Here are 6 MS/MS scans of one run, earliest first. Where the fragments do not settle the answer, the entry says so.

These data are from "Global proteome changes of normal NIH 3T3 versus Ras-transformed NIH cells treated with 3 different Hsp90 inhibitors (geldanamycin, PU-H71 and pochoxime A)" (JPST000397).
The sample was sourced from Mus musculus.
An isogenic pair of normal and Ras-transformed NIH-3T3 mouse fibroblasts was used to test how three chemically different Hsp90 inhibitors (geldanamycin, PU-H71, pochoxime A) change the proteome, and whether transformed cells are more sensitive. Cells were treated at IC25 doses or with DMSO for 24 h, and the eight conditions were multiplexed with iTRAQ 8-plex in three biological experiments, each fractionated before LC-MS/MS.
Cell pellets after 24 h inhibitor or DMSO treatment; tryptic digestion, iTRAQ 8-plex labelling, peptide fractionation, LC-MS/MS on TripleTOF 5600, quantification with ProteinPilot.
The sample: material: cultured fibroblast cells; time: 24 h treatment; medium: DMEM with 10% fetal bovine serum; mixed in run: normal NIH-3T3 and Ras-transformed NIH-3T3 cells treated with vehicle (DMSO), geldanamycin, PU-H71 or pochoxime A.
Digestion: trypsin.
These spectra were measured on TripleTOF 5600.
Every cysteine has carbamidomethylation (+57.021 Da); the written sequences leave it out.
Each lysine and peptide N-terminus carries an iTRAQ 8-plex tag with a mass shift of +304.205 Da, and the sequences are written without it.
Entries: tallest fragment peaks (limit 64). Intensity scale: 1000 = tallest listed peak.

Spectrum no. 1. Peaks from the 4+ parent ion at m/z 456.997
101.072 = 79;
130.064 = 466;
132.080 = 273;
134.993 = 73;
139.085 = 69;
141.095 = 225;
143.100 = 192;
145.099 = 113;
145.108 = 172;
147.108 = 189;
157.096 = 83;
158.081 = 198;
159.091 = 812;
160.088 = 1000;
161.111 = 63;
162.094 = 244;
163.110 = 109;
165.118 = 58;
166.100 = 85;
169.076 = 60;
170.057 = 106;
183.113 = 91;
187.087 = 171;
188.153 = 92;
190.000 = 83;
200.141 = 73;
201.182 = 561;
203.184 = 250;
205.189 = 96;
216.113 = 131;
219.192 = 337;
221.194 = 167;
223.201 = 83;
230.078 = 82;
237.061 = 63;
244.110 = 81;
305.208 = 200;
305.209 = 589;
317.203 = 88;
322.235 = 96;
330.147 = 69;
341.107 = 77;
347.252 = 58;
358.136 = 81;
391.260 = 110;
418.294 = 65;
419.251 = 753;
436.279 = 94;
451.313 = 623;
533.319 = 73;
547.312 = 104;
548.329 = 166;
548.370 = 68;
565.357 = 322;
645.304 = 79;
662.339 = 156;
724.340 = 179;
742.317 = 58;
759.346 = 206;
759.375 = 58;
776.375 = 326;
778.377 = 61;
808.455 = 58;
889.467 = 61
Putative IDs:
1. NQDNLQGWNK	99%
Formula: C65[13C]14H125N23[15N]2O24 | Species: Mus musculus
Peak identities:
- imm(W), 159.091
- b1, 419.251
- y1, 451.313
- whole tag, 305.209
- b4, 776.375
- y2, 565.357
- b4-NH3, 759.346
- y2-NH3, 548.329
- b3, 662.339
- a1, 391.260
- b2, 547.312
- int(QDN), 358.136
- b3-NH3, 645.304
- b5, 889.467
- y4, 808.455

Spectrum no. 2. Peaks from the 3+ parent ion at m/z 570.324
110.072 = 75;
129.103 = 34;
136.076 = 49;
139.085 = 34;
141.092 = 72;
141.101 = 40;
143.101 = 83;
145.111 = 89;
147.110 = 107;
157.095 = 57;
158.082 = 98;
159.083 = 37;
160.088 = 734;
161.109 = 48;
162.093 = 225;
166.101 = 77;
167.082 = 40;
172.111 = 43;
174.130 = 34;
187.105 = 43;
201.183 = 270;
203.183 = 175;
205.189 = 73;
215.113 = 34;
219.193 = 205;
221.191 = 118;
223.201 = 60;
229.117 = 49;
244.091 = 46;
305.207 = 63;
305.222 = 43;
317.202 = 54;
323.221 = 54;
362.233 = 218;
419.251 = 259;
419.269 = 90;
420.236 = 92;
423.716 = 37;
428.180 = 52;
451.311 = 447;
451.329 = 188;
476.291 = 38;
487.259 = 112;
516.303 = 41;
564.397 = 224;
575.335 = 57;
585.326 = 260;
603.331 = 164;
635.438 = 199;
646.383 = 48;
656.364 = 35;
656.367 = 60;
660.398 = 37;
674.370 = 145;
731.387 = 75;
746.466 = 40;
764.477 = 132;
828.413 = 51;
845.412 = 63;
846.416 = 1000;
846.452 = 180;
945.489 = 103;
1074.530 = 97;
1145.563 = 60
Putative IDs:
1. GGPSAGDVEAIK	99%
Formula: C60[13C]14H125N19[15N]2O24 | Species: Mus musculus
Peak identities:
- b7, 846.416
- y1, 451.311
- b4-H2O, 585.326
- b2, 419.251
- y2, 564.397
- b1, 362.233
- y3, 635.438
- b4, 603.331
- b5, 674.370
- y4, 764.477
- b8, 945.489
- b9, 1074.530
- b6, 731.387
- b5-H2O, 656.367
- b10, 1145.563
- b7-H2O, 828.413
- int(VE), 229.117
- int(AGD), 244.091
- b3, 516.303
- y4-H2O, 746.466

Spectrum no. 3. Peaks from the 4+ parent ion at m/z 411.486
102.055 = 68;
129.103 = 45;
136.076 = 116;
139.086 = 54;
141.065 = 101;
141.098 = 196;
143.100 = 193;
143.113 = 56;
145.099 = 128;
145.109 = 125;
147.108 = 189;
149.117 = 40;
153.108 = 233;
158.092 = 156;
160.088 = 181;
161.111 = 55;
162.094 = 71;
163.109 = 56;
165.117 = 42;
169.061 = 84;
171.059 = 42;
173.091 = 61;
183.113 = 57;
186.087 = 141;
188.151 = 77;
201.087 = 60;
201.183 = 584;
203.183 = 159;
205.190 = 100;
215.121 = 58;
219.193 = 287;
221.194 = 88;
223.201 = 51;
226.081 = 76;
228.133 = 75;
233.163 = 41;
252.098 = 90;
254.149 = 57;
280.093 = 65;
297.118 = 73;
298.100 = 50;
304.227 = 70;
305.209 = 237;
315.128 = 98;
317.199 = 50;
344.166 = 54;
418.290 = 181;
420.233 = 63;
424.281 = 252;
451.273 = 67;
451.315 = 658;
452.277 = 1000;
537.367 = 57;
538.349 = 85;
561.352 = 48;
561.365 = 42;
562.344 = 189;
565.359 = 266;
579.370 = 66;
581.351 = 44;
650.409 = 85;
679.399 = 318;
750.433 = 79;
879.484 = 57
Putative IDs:
1. FLNAENAQK	99%
Formula: C59[13C]14H119N19[15N]2O21 | Species: Mus musculus
Peak identities:
- b1, 452.277
- y1, 451.315
- b3, 679.399
- b2, 565.359
- a1, 424.281
- whole tag, 305.209
- y2-NH3, 562.344
- int(NAE), 315.128
- y3, 650.409
- b4, 750.433
- int(NAE-H2O), 297.118
- imm(E), 102.055
- y2, 579.370
- a2, 537.367
- b5, 879.484
- y3-NH3++, 317.199

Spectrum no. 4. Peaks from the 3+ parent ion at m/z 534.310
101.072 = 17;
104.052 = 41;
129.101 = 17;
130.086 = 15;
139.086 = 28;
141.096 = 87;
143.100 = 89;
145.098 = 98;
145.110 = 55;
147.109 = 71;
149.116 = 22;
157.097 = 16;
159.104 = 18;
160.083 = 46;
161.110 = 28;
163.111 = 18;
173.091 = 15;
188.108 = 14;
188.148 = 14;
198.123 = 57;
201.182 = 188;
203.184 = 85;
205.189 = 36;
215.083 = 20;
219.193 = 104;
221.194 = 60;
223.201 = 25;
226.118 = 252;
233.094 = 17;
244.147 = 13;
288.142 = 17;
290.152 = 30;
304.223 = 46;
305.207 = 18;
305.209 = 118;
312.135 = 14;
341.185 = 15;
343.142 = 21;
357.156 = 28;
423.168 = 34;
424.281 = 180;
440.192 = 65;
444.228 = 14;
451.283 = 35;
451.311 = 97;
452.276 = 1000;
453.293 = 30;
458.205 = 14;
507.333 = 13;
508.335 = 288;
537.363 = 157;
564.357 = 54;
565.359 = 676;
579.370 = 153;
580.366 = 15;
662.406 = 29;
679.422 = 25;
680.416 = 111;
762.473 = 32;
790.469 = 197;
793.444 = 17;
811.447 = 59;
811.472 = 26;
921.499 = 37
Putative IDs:
1. FIPQMTAGK	99%
Formula: C59[13C]14H121N17[15N]2O18S | Species: Mus musculus
Peak identities:
- b1, 452.276
- b2, 565.359
- y2, 508.335
- int(PQ), 226.118
- b4, 790.469
- a1, 424.281
- a2, 537.363
- y3, 579.370
- whole tag, 305.209
- y4, 680.416
- y1, 451.311
- y5, 811.447
- int(PQ-CO), 198.123
- imm(M), 104.052
- b5, 921.499
- a4, 762.473
- b3, 662.406
- int(PQM), 357.156
- int(MT-H2O), 215.083
- y5-H2O, 793.444
- int(MT), 233.094
- int(TA), 173.091
- int(PQMT), 458.205

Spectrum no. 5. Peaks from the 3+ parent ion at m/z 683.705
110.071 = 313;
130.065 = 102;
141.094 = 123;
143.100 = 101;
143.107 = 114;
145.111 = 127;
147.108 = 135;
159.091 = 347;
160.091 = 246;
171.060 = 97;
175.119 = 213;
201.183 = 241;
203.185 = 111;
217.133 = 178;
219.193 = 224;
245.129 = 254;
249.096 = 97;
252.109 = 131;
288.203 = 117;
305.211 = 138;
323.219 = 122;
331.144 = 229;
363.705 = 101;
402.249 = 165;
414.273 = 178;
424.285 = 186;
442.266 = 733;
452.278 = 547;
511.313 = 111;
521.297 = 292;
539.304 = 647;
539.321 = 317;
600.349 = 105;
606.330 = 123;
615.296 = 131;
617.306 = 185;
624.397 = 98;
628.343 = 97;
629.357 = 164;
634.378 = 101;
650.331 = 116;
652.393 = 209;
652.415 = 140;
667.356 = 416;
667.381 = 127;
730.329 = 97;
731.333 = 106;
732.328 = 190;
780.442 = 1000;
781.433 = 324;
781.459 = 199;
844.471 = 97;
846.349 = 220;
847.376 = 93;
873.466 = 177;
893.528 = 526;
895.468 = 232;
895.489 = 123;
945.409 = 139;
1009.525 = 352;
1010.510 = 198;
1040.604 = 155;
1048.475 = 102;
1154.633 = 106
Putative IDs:
1. FSLENNFLLQHNIR	99%
Formula: C86[13C]7H145N26[15N]O25 | Species: Mus musculus
Peak identities:
- y6, 780.442
- y4, 539.304
- b1, 452.278
- y7, 893.528
- y5, 667.356
- b6, 1009.525
- b4, 781.433
- b2, 539.321
- imm(H), 110.071
- b2-H2O, 521.297
- y1, 175.119
- b3, 652.393
- a1, 424.285
- y3, 402.249
- y8, 1040.604
- whole tag, 305.211
- int(HN), 252.109
- b5, 895.489
- y2, 288.203
- y5-NH3, 650.331
- a2, 511.313
- y9, 1154.633
- b3-H2O, 634.378
- a3, 624.397

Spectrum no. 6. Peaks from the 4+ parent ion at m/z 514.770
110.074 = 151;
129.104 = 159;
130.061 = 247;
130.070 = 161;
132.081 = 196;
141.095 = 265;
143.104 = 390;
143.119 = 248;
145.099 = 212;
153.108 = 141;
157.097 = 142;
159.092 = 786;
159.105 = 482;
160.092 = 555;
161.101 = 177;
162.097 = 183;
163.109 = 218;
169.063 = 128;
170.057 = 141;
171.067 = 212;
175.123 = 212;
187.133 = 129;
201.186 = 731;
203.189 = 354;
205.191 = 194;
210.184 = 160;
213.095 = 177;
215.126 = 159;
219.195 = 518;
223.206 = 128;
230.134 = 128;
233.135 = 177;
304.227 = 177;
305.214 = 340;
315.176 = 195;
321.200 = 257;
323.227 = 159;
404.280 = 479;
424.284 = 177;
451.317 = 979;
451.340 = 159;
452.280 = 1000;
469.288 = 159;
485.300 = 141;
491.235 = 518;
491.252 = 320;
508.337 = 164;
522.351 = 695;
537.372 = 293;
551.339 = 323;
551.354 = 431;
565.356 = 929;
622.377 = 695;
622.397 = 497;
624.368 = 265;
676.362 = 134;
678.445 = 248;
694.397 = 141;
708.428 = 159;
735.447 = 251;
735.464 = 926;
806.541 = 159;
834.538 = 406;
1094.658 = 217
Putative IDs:
1. YRDLIEAADTIGQMR	60%
2. EGSIGGSGGSGGGGGGGLK	10%
The evidence is split between these peptides.
Peak identities for the leading candidate:
- y4, 491.235
- whole tag, 305.214
- b2, 624.368
- b9++, 676.362